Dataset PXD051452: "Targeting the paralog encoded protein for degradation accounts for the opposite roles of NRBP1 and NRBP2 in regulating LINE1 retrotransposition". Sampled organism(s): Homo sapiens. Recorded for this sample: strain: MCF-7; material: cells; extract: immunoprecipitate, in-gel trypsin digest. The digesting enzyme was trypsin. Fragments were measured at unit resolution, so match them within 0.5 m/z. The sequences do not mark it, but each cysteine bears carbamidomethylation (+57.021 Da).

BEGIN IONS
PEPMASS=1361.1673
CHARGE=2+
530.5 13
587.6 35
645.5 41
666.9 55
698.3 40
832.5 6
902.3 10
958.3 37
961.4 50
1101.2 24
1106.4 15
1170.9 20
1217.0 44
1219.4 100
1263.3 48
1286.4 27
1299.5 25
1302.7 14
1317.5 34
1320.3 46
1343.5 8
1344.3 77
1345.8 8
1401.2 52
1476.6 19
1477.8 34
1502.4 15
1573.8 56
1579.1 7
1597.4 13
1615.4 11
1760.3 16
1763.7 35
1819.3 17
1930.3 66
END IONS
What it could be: unidentified